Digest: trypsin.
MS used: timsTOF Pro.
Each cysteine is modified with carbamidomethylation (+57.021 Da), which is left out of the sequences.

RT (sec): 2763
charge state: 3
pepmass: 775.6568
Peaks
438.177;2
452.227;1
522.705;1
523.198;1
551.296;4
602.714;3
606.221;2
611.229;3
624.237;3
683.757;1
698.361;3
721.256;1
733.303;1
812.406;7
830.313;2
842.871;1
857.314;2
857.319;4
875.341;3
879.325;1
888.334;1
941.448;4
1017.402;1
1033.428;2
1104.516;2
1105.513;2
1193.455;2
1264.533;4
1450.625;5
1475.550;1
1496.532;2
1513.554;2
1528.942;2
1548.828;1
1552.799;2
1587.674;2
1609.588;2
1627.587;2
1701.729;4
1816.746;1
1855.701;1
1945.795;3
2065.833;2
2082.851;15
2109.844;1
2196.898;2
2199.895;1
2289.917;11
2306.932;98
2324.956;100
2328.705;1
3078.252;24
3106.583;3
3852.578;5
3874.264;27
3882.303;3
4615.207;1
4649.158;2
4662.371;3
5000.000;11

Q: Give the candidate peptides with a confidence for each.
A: QNHEDNHWCYENFVNYR
Posterior probability: 0.99

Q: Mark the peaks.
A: prec at 2324.956, y15 at 2082.851, y6 at 812.406, y10 at 1450.625, y7 at 941.448, b7-H2O at 857.319, y4 at 551.296, y12 at 1701.729, y9 at 1264.533, y14 at 1945.795, b5 at 624.237, b9-NH3^2+ at 602.714, b9^2+ at 611.229, y5 at 698.361, b7 at 875.341, y11 at 1587.674, b11-NH3 at 1496.532, y15-NH3^2+ at 1033.428, b5-H2O at 606.221, y16 at 2196.898, b11 at 1513.554, b12-H2O at 1609.588, y8 iso1 at 1105.513, y15-NH3 at 2065.833, b12 at 1627.587, b7^2+ at 438.177, y8 at 1104.516, b8-NH3^2+ at 522.705, y3 at 452.227, b10-H2O^2+ at 683.757, b13-NH3^2+ at 879.325, y13 at 1816.746, b6-NH3 at 721.256

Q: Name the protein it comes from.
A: RNA helicase (EDS130_LOCUS21776, A0A814MKD6, Adineta ricciae), residues 580 to 596 (shared; other genes: 1).

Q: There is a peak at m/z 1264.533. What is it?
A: m/z 1264.533 is labelled y9, which refers to the last 9 residues (CYENFVNYR), charge 1+.

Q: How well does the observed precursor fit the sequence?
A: Computed m/z 775.6557, giving +1.4 ppm error.

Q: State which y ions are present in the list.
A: y3, y4, y5, y6, y7, y8, y9, y10, y11, y12, y13, y14, y15 and y16.